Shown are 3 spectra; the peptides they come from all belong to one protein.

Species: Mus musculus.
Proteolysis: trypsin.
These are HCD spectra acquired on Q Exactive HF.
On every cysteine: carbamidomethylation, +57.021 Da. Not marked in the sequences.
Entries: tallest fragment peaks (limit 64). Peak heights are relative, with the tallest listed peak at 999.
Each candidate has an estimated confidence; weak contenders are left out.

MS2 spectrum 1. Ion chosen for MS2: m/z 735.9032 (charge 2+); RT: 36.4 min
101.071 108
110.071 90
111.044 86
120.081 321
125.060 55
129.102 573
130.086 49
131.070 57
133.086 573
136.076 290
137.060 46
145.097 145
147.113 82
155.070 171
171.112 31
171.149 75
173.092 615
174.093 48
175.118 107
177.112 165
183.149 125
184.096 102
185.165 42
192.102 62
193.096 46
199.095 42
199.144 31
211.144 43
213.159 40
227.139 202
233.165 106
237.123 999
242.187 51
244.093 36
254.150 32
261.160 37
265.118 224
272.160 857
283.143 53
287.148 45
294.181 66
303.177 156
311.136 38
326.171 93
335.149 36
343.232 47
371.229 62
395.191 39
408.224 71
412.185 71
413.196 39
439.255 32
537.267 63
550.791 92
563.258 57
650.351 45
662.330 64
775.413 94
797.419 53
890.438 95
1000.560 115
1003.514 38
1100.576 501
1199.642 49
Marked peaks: 175.118 (y1); 335.149 (y2); 563.258 (y3); 662.330 (y4); 775.413 (y5); 890.438 (y6); 1003.514 (y7); 1100.576 (y8); 550.791 (y8^2); 1199.642 (y9); 173.092 (b2); 272.160 (b3); 371.229 (b4); 254.150 (b3-H2O); 145.097 (a2); 343.232 (a4); 326.171 (internal PLD); 439.255 (internal PLDL); 174.093 (b2 isotope)
Proposed peptide: TAVVPLDLVK[Succinyl]CR (90%)

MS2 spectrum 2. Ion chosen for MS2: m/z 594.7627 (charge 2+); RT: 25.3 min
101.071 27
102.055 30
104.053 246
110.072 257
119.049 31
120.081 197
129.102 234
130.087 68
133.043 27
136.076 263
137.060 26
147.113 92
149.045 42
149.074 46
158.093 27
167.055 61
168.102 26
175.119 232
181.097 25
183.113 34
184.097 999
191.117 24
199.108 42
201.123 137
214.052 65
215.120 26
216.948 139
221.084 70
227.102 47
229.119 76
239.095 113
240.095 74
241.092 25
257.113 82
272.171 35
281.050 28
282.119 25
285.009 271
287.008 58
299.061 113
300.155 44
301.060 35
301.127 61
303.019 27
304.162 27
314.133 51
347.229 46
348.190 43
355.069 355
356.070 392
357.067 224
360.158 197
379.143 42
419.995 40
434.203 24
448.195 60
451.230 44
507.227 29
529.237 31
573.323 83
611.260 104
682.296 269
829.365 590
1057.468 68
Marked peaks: 175.119 (y1); 304.162 (y2); 451.230 (y3); 611.260 (y4); 682.296 (y5); 829.365 (y6); 1057.468 (y7); 529.237 (y7^2); 360.158 (b2); 507.227 (b3); 158.093 (y1-NH3); 434.203 (y3-NH3); 379.143 (internal FAC); 102.055 (E immonium); 104.053 (M immonium); 120.081 (F immonium); 133.043 (C(cam) immonium)
Proposed peptide: MK[Succinyl]FACFER (90%)

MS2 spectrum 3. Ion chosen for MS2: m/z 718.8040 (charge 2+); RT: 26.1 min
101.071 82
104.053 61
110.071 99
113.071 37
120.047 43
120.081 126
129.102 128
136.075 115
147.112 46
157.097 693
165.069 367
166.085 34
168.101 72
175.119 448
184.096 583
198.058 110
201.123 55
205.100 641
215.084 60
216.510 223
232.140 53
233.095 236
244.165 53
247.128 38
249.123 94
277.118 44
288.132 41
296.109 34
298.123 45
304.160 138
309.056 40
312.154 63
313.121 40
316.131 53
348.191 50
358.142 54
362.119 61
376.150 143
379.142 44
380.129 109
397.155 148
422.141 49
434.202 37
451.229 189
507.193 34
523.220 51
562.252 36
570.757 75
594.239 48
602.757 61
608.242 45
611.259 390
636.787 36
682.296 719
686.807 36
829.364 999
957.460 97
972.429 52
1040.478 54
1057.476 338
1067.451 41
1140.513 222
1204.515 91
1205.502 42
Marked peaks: 175.119 (y1); 304.160 (y2); 451.229 (y3); 611.259 (y4); 682.296 (y5); 829.364 (y6); 1057.476 (y7); 1204.515 (y8); 602.757 (y8^2); 233.095 (b2); 380.129 (b3); 608.242 (b4); 434.202 (y3-NH3); 1140.513 (y8-CH4SO); 570.757 (y8-CH4SO^2); 215.084 (b2-H2O); 316.131 (b3-CH4SO); 362.119 (b3-H2O); 205.100 (a2); 686.807 (precursor-CH4SO^2); 249.123 (internal FE-CO); 277.118 (internal FE); 376.150 (internal M[Oxidation]K[Succinyl]); 379.142 (internal FAC); 507.193 (internal MM[Oxidation]K[Succinyl]); 523.220 (internal M[Oxidation]K[Succinyl]F); 104.053 (M immonium); 120.081 (F immonium)
Proposed peptide: TMM[Oxidation]K[Succinyl]FACFER (90%)

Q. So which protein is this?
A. Solute carrier family 25 member 3 (Slc25a3, Q8VEM8).

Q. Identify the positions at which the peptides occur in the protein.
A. TAVVPLDLVKCR (76-87), TMMKFACFER (226-235), MKFACFER (228-235).

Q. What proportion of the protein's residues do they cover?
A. 22 of the 357 residues, or 6%.